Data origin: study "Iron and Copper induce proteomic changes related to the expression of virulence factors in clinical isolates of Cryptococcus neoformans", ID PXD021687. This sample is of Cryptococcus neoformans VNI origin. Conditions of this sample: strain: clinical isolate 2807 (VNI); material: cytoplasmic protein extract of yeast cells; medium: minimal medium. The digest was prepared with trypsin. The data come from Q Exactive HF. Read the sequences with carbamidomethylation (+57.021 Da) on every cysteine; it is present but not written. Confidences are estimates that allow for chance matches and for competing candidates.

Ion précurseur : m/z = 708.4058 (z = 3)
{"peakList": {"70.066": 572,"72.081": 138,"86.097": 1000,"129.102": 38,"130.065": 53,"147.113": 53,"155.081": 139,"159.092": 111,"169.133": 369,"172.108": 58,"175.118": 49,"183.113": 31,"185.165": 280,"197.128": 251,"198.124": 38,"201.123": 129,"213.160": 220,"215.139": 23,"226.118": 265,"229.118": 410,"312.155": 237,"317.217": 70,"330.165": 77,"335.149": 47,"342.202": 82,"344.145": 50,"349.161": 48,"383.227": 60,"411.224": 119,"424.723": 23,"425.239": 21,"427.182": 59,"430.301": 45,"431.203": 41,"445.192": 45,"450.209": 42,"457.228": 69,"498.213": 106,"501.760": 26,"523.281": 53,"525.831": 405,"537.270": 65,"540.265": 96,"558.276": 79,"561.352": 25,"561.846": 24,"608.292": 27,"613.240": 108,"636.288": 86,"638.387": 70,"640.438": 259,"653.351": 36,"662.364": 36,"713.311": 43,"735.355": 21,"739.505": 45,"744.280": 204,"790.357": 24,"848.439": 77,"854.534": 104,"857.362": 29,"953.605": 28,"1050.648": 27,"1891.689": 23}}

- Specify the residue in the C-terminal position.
  That is lysine (K).

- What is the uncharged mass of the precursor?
  First m/z − 1.00728, then × 3: 2122.196 Da.

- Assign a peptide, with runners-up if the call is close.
  IVPHNTWPGAPVDVPIIGLK
Confidence: 0.99

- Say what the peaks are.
  70.066: imm(P), 72.081: imm(V), 86.097: imm(L/I), 129.102: y1-H2O, 147.113: y1, 155.081: PG internal, 159.092: imm(W), 169.133: VP-CO internal, 185.165: a2, 197.128: VP internal, 213.160: b2, 226.118: PGA internal, 312.155: PVD internal, 317.217: y3, 349.161: PHN internal, 411.224: PVDV internal, 424.723: b7++, 425.239: DVPI internal, 430.301: y4, 450.209: PHNT internal, 501.760: b9++, 525.831: y10++, 561.352: y11++, 636.288: PHNTW internal, 638.387: y13++, 640.438: y6, 662.364: b6, 739.505: y7, 848.439: b7, 854.534: y8, 953.605: y9, 1050.648: y10
Apparently also in the isolation window: IDLDTIMDYCR (2+, m/z 707.82): 175.118: y1, 229.118: b2, 335.149: y2, 342.202: b3, 457.228: b4, 498.213: y3, 558.276: b5, 613.240: y4, 744.280: y5, 857.362: y6